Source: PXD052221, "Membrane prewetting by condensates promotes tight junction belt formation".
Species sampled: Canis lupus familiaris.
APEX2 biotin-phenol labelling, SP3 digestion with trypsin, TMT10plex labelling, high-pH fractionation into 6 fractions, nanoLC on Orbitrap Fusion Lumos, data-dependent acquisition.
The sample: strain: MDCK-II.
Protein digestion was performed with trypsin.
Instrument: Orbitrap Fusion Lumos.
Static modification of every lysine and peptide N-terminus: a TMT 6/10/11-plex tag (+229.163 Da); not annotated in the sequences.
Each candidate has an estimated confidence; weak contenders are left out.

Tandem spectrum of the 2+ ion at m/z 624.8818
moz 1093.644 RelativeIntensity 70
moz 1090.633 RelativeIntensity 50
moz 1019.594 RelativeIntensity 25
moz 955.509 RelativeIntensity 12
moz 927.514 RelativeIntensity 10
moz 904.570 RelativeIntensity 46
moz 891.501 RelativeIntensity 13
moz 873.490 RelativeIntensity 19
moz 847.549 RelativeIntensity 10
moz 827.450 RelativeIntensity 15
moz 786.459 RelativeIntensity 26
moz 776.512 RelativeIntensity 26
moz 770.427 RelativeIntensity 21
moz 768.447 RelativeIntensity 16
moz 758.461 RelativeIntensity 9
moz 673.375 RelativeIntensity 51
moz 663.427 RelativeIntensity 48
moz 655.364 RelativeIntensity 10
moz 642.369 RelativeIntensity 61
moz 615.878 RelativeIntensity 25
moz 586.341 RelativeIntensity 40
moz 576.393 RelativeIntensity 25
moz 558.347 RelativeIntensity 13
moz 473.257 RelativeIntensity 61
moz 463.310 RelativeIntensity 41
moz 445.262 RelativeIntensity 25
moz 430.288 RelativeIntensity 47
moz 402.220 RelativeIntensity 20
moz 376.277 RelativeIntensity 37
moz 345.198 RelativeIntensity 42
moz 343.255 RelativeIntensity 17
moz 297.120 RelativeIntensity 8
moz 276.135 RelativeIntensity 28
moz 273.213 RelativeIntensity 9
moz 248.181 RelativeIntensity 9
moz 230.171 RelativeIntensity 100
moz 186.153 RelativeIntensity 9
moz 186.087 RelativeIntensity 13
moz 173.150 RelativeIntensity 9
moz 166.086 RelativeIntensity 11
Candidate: DGALSLSK (very high)
Chemical formula: C49[13C]8H99N11[15N]2O17; Monoisotopic mass: 1247.7491 Da; Share of listed intensity explained: 61%; Bond coverage: 7 of 7; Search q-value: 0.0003; Observed mass: 1247.749 Da
What each peak is: 230.17 -> cleaved tag, 345.20 -> b1, 376.28 -> y1, 402.22 -> b2, 445.26 -> a3, 463.31 -> y2, 473.26 -> b3, 558.35 -> a4, 576.39 -> y3, 586.34 -> b4, 615.88 -> precursor-H2O++, 655.36 -> b5-H2O, 663.43 -> y4, 673.38 -> b5, 758.46 -> a6, 768.45 -> b6-H2O, 776.51 -> y5, 786.46 -> b6, 847.55 -> y6, 873.49 -> b7, 904.57 -> y7